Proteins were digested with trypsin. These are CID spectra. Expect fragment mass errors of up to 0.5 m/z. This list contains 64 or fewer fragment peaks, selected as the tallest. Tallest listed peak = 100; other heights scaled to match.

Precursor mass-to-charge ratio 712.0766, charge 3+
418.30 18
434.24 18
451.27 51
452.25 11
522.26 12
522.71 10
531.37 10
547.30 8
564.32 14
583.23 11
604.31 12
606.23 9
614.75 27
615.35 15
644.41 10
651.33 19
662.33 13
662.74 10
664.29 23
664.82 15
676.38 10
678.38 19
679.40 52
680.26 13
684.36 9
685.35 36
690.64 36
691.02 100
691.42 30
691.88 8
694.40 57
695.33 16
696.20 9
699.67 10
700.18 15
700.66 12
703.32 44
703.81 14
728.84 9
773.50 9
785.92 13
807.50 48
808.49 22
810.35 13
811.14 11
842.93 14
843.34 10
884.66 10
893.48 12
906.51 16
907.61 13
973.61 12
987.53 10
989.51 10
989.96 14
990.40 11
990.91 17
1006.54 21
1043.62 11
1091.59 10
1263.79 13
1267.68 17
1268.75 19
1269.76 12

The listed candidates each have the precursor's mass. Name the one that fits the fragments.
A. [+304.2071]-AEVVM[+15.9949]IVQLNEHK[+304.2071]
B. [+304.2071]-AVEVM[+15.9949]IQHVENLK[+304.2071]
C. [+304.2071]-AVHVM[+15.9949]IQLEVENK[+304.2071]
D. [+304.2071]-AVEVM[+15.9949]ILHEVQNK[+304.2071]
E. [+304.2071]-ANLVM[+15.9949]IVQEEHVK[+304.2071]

Option B, [+304.2071]-AVEVM[+15.9949]IQHVENLK[+304.2071]. b and y ions matched: 4 for A, 15 for B, 4 for C, 5 for D and 2 for E.

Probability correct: 0.99
Fragment assignments:
mz,ion
434.24,y1-NH3
451.27,y1
452.25,y1 isotope
522.26,y6++
547.30,y2-NH3
564.32,y2
604.31,b3
614.75,b8++
664.29,b9++
678.38,y3
685.35,b4-H2O
703.32,b4
728.84,b10++
785.92,b11++
807.50,y4
808.49,y4 isotope
842.93,b12++
906.51,y5
1043.62,y6
1091.59,b7